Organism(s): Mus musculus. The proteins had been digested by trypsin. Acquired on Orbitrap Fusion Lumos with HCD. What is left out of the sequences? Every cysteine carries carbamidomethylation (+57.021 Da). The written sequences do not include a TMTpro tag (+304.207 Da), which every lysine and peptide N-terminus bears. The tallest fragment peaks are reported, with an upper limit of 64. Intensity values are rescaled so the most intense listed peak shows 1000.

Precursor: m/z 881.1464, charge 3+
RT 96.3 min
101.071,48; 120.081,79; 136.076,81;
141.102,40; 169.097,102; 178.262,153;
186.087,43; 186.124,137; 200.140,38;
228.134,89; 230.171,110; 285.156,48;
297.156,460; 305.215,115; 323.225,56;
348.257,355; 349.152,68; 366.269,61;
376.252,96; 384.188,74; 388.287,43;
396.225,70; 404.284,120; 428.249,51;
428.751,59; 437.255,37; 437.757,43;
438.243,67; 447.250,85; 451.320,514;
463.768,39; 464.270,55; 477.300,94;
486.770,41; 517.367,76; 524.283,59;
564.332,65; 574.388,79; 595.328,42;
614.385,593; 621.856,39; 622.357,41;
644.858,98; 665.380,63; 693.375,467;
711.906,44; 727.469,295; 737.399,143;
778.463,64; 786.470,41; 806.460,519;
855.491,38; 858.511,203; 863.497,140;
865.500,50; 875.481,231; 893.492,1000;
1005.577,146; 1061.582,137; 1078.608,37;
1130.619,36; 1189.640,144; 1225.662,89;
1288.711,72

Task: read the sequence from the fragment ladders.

A neutral mass of 2640.417 Da follows from the precursor at m/z 881.1464 with charge 3+.

y ladder, starting at 19.018 for water plus a proton, read from the C-terminus:
y1 451.320: +432.302 = K(+304.21)
y2 614.385: +163.065 = Y
y3 727.469: +113.084 = L/I
y4 858.511: +131.042 = M
y5 1005.577: +147.066 = F
y7 1225.662: +220.085 = tentatively G + Y, order unknown
From the final y ion to the whole peptide (MH+): 1415.76 = a gap (residues unknown)

Series: b; read from: N-terminus; start: a proton (1.007):
b1 376.252: +375.245 = A with the terminal +304.21
b2 477.300: +101.048 = T
b3 564.332: +87.032 = S
b4 693.375: +129.043 = E
b5 806.460: +113.085 = L/I
b6 893.492: +87.032 = S
b8 1061.582: +168.090 = tentatively A + P, order unknown
b9 1189.640: +128.058 = Q
b10 1288.711: +99.071 = V

Given the precursor mass, the b ion at 1288.711 and the y ion at 1225.662 break bonds that are 128.06 apart: Q

These singly charged ions give only part of the sequence: ATSELS(168.090 Da)QVQ(220.085 Da)FMLYK. I and L are not distinguished.

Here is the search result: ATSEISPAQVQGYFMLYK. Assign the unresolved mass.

The gap of 168.090 is PA, calculated 168.090.
The gap of 220.085 is GY, calculated 220.085.
Its calculated mass is 2640.412 Da, and the precursor gives 2640.417.

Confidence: 99%
Peaks accounted for: y1 +K (451.320) | y2 +Y (614.385) | y3 +L (727.469) | y4 +M (858.511) | y5 +F (1005.577) | y7 +GY (1225.662) | b1 +A (376.252) | b2 +T (477.300) | b3 +S (564.332) | b4 +E (693.375) | b5 +I (806.460) | b6 +S (893.492) | b8 +PA (1061.582) | b9 +Q (1189.640) | b10 +V (1288.711) | a1 (348.257) | a4 (665.380) | a5 (778.463) | a6 (865.500) | int. PA-CO (141.102) | int. PA (169.097) | int. QG (186.087) | int. QV-CO (200.140) | int. QV (228.134) | int. VQG (285.156) | int. PAQ (297.156) | int. QGY (349.152) | int. SPAQ (384.188) | int. PAQV (396.225) | int. PAQVQ (524.283) | Q immonium (101.071) | F immonium (120.081) | Y immonium (136.076) | tag ion (305.215)